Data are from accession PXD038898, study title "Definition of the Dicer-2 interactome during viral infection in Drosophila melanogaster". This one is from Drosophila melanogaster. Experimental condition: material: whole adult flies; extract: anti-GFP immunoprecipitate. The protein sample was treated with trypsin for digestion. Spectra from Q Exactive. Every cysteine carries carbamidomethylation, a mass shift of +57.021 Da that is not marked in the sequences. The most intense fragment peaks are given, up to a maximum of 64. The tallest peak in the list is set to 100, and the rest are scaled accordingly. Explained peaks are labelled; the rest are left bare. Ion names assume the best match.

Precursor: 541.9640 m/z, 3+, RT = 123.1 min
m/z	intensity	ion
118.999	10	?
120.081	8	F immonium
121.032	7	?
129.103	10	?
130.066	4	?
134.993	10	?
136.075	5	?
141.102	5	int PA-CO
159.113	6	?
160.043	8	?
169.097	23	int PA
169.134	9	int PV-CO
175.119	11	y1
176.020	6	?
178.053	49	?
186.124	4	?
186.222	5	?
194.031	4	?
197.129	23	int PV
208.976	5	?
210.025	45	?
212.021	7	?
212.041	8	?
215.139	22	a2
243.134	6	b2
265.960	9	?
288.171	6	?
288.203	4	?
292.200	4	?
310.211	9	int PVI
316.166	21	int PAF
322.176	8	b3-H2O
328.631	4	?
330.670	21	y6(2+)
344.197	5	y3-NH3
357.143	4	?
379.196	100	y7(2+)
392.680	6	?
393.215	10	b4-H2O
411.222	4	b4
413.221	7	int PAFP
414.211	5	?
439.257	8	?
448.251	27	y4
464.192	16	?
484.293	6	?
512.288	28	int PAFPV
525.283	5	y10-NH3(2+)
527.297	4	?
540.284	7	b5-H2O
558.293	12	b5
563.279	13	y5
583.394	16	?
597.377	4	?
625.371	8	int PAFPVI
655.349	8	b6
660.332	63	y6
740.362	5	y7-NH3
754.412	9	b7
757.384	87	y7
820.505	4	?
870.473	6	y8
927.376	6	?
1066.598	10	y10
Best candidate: ELPAFPVIPPDSSVR [near certain, 99%]
Elemental formula: C75H118N18O22 | Monoisotopic mass: 1622.8668 Da | Precursor mass error: +2.1 ppm | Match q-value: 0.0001 | Observed mass: 1622.870 Da | Residues the ladder does not order: E1-L2, P3-A4, S12-V14